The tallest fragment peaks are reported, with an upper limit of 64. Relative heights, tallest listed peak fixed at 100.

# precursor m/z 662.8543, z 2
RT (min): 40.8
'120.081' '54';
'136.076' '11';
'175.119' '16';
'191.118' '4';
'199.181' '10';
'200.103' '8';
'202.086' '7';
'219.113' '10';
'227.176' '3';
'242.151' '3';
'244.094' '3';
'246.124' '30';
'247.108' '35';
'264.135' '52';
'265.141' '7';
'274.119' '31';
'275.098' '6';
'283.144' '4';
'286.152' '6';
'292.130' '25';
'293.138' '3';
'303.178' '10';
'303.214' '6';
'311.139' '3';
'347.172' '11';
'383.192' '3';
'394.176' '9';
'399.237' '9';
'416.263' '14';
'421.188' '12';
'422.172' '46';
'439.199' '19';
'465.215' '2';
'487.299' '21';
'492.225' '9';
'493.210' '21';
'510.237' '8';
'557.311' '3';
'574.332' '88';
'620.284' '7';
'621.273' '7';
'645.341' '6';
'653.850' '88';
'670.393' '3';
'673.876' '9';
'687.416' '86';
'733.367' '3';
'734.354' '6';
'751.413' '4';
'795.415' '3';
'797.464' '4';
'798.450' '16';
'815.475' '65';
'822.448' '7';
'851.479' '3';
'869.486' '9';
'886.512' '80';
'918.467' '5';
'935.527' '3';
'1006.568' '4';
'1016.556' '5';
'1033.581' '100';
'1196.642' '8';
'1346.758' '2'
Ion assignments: 120.081 = immonium F; 136.076 = immonium Y; 175.119 = y1; 191.118 = internal-FA-CO; 200.103 = internal-AQ; 219.113 = internal-FA; 242.151 = internal-QL; 264.135 = a2; 274.119 = b2-H2O; 283.144 = internal-YF-CO; 286.152 = y2-NH3; 292.130 = b2; 303.178 = y2; 311.139 = internal-YF; 347.172 = internal-FAQ; 399.237 = y3-NH3; 416.263 = y3; 421.188 = b3-H2O; 422.172 = b3-NH3; 439.199 = b3; 487.299 = y4; 492.225 = b4-H2O; 493.210 = b4-NH3; 510.237 = b4; 557.311 = y5-NH3; 574.332 = y5; 620.284 = b5-H2O; 621.273 = b5-NH3; 653.850 = precursor-H2O++; 670.393 = y6-NH3; 687.416 = y6; 733.367 = b6-H2O; 734.354 = b6-NH3; 797.464 = y7-H2O; 798.450 = y7-NH3; 815.475 = y7; 869.486 = y8-NH3; 886.512 = y8; 1016.556 = y9-NH3; 1033.581 = y9; 1196.642 = y10
Candidates, best first:
1) QYFAQLSALQR - firm, 99%
PTMs: none
Formula: C60H93N17O17
Monoisotopic mass: 1323.6935 Da
Precursor mass error: +0.4 ppm
Share of listed intensity explained: 85%
Backbone bonds with an ion: 10 of 10
Neutral mass: 1323.694 Da
Order taken from the database: none

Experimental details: Sample from Homo sapiens. Fragmentation by HCD.